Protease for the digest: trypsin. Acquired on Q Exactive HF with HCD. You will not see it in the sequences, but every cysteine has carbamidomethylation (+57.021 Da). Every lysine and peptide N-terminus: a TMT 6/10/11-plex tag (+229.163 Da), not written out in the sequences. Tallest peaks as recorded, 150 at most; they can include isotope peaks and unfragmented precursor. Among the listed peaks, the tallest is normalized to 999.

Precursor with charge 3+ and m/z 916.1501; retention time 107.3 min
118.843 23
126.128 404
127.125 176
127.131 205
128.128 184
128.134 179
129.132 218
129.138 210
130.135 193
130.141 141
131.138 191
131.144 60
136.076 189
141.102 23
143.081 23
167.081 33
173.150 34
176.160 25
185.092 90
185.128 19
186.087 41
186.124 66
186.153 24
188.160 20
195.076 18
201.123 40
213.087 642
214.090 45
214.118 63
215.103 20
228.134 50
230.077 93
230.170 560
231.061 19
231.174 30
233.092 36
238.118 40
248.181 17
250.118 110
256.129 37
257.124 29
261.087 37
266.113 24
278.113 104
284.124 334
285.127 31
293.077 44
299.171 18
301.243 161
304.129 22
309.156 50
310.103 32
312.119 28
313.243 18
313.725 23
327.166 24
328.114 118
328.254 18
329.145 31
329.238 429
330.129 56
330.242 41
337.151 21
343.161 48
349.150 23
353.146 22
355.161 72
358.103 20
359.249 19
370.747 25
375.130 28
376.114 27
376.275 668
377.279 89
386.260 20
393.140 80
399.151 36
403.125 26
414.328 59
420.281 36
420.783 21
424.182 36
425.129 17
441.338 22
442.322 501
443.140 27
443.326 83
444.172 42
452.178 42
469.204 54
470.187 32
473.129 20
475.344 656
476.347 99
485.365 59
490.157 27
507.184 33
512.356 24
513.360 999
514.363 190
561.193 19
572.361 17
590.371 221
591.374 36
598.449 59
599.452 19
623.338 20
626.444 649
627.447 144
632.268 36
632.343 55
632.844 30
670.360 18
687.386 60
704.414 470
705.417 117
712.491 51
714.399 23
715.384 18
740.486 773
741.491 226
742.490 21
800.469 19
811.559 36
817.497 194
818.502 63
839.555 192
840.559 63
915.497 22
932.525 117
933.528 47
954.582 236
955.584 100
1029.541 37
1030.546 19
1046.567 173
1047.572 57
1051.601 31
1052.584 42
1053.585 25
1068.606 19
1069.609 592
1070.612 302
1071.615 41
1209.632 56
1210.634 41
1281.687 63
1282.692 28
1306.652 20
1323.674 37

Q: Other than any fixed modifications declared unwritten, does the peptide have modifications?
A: No modification to report.

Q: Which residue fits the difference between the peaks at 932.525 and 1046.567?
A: For a gap of 114.042, the match is asparagine (N), with residue mass 114.043.

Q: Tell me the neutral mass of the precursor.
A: Applying (m/z − 1.00728) × 3 yields 2745.428 Da.

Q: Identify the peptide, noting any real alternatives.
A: VIAINVDDPDAANYNDINDVK, firm, 99%

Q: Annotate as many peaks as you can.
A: reporter = 126.128, reporter = 127.125, reporter = 127.131, reporter = 128.128, reporter = 128.134, reporter = 129.132, reporter = 129.138, reporter = 130.135, reporter = 130.141, reporter = 131.138, reporter = 131.144, Imm-Y = 136.076, AA internal = 143.081, DP-CO internal = 185.092, IA internal = 185.128, AN internal = 186.087, NV-CO internal = 186.124, DP internal = 213.087, DP internal iso1 = 214.090, NV internal = 214.118, VD internal = 215.103, IN internal = 228.134, ND internal = 230.077, whole tag = 230.170, DD internal = 231.061, whole tag iso1 = 231.174, NY-CO internal = 250.118, AAN internal = 257.124, NY internal = 278.113, PDA internal = 284.124, PDA internal iso1 = 285.127, AIN internal = 299.171, a1 = 301.243, DDP internal = 328.114, NVD internal = 329.145, b1 = 329.238, VDD internal = 330.129, b1 iso1 = 330.242, NDI internal = 343.161, ANY internal = 349.150, PDAA internal = 355.161, y1-NH3 = 359.249, y1 = 376.275, y1 iso1 = 377.279, YND internal = 393.140, DPDA internal = 399.151, a2 = 414.328, b2 = 442.322, DDPD internal = 443.140, b2 iso1 = 443.326, NVDD internal = 444.172, PDAAN internal = 469.204, y2 = 475.344, y2 iso1 = 476.347, a3 = 485.365, NYND internal = 507.184, b3 = 513.360, b3 iso1 = 514.363, y3-H2O = 572.361, y3 = 590.371, y3 iso1 = 591.374, a4 = 598.449, a4 iso1 = 599.452, b4 = 626.444, b4 iso1 = 627.447, PDAANY internal = 632.268, y4-NH3 = 687.386, y4 = 704.414, y4 iso1 = 705.417, a5 = 712.491, b5 = 740.486, b5 iso1 = 741.491, b5 iso2 = 742.490, y5-NH3 = 800.469, a6 = 811.559, y5 = 817.497, y5 iso1 = 818.502, b6 = 839.555, b6 iso1 = 840.559, y6 = 932.525, y6 iso1 = 933.528, b7 = 954.582, b7 iso1 = 955.584, y7-NH3 = 1029.541, y7-NH3 iso1 = 1030.546, y7 = 1046.567, y7 iso1 = 1047.572, b8-H2O = 1051.601, b8-NH3 = 1052.584, b8-NH3 iso1 = 1053.585, b8 = 1069.609, b8 iso1 = 1070.612, b8 iso2 = 1071.615, y8 = 1209.632, y8 iso1 = 1210.634, b10 = 1281.687, b10 iso1 = 1282.692, y9-NH3 = 1306.652, y9 = 1323.674

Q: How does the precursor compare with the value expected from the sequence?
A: Compared with the calculated m/z (916.1482), the error amounts to +2.1 ppm.

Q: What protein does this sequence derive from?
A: Inorganic pyrophosphatase (PPA1, Q15181), residues 156 to 176.

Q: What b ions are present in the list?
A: b1, b2, b3, b4, b5, b6, b7, b8 and b10.

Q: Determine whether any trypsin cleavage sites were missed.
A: Zero.